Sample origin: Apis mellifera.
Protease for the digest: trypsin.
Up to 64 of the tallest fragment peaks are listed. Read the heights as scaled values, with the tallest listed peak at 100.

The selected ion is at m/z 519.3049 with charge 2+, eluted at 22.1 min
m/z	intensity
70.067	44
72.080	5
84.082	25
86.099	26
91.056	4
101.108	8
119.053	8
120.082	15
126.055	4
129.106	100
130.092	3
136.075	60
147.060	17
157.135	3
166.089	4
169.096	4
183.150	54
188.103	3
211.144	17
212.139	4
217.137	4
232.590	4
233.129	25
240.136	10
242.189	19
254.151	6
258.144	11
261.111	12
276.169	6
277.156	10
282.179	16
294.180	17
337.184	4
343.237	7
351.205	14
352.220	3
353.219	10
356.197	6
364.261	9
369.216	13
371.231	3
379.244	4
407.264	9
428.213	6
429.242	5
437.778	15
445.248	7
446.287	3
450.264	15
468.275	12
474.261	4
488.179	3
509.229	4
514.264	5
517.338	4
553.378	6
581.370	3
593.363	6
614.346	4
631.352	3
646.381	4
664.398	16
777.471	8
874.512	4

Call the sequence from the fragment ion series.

Neutral mass 1036.595 Da (precursor m/z 519.3049, 2+).

y ions read from the C-terminal end; the starting point is water plus a proton (19.018):
y1 166.089: +147.071 = F
y2 294.180: +128.091 = K
y3 407.264: +113.084 = L/I
y(n) 593.363: +186.099 = a gap consistent with W, or S + V
y(n) 664.398: +71.035 = A
y(n) 777.471: +113.073 = L/I
y(n) 874.512: +97.041 = P
The gap from the last y ion to the whole peptide (MH+) is 163.09, which corresponds to Y

b fragments, read from the N-terminus, starting with one proton (1.007):
b(n) 445.248: +444.241 = a gap that this step does not resolve
b(n) 631.352: +186.104 = a gap consistent with S + V
Delta mass, final b ion to full peptide (MH+ minus water): 388.24 = a gap that this step does not resolve

Together the steps give YPLA[gap 186.104]LKF, with each open stretch written as its mass. Any L could be I.

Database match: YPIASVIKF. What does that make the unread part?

Gap 186.104 -> SV (186.100)
Peptide mass: 1036.596 Da (calculated).

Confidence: high
Ion assignments: 166.09 y_1 | 294.18 y_2 | 407.26 y_3 | 593.36 y_5 | 664.40 y_6 | 777.47 y_7 | 874.51 y_8 | 437.78 y_8++ | 445.25 b_4 | 631.35 b_6 | 276.17 y_2-H2O | 277.16 y_2-NH3 | 646.38 y_6-H2O | 356.20 b_3-H2O | 514.26 b_5-H2O | 233.13 a_2 | 240.14 int(ASV-H2O) | 258.14 int(ASV) | 282.18 int(PIA) | 369.22 int(PIAS) | 371.23 int(IASV) | 468.28 int(PIASV) | 581.37 int(PIASVI) | 70.07 P immonium | 72.08 V immonium | 84.08 K-NH3 immonium | 86.10 L/I immonium | 101.11 K immonium | 120.08 F immonium | 136.08 Y immonium